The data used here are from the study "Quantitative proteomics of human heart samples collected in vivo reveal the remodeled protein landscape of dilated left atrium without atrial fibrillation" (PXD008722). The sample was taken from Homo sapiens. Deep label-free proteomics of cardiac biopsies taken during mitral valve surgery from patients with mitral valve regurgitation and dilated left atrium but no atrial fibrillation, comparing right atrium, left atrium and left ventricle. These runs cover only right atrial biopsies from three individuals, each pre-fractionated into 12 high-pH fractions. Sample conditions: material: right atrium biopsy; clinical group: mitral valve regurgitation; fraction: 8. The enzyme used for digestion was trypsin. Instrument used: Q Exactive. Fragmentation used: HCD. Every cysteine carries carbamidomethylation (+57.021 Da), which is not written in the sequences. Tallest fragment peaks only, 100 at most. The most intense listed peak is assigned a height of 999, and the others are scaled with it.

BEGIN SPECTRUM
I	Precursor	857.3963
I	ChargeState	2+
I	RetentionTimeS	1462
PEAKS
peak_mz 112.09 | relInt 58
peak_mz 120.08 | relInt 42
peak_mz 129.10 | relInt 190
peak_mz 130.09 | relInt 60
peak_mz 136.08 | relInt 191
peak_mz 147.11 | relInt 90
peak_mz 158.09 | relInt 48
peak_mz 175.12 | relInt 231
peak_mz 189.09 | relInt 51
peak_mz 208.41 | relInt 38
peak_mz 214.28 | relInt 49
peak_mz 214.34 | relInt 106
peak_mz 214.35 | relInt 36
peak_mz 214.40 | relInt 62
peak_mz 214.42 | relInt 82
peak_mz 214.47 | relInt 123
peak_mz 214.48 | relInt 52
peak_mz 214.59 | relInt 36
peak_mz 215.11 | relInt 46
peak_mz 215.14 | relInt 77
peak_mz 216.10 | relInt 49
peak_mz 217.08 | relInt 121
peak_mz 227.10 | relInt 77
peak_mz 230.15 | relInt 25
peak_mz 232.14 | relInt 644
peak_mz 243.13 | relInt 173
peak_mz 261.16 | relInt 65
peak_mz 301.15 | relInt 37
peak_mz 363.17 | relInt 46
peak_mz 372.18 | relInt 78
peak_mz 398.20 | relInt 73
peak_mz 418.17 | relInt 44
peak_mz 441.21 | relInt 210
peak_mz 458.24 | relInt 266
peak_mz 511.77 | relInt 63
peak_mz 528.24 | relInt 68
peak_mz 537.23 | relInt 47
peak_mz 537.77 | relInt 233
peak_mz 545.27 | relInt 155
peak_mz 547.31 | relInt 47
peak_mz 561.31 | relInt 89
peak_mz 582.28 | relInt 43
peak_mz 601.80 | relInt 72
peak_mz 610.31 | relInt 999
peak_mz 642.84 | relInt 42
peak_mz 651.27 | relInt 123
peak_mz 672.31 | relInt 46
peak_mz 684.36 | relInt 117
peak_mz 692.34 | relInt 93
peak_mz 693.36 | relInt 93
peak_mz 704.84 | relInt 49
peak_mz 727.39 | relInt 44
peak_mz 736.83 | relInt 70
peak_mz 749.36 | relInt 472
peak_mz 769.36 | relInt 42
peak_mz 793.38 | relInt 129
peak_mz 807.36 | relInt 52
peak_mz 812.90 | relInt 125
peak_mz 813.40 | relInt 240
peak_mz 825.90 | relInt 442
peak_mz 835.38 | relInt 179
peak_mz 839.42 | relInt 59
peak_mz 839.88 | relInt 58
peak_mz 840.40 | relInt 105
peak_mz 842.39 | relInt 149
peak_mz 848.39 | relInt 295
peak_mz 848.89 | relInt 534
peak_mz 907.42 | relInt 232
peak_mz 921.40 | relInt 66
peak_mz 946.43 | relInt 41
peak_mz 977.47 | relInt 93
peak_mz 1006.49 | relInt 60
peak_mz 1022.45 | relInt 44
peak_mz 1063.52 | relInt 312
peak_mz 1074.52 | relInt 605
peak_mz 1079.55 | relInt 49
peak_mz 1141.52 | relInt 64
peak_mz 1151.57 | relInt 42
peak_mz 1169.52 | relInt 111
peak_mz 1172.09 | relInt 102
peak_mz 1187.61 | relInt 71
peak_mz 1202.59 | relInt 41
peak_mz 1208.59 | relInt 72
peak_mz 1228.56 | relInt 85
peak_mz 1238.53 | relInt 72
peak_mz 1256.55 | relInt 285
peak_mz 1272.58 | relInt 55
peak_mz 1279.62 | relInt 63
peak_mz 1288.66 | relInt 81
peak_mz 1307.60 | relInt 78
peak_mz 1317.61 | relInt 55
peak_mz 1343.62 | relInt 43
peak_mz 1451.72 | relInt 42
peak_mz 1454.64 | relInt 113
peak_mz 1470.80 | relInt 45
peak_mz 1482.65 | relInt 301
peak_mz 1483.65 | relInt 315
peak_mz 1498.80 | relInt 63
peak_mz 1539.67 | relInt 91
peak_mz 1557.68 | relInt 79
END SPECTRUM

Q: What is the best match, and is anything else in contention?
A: SEYDRGVNTFSPEGR
Reliability: almost certain, 99%
Other candidates: none close

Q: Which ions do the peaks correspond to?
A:
112.09: R-NH3 immonium
120.08: F immonium
136.08: Y immonium
158.09: y1-NH3
175.12: y1
189.09: a2
215.11: y2-NH3
216.10: int(NT)
217.08: b2
227.10: int(PE)
232.14: y2
363.17: int(NTF)
441.21: y4-NH3
458.24: y4
528.24: y5-NH3
545.27: y5
601.80: y11-NH3++
610.31: y11++
651.27: b5
692.34: y6
749.36: y13++
793.38: y7
807.36: b7
848.39: precursor-H2O++
848.89: precursor-NH3++
907.42: y8
921.40: b8
1006.49: y9
1022.45: b9
1063.52: y10
1141.52: a10
1169.52: b10
1202.59: y11-NH3
1228.56: a11
1238.53: b11-H2O
1256.55: b11
1317.61: y12-NH3
1454.64: a13
1482.65: b13
1483.65: b13 iso1
1539.67: b14

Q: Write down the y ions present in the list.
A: y1, y2, y4, y5, y6, y7, y8, y9, y10, y11 and y13.

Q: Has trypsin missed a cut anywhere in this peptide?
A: After R5; 1 in total.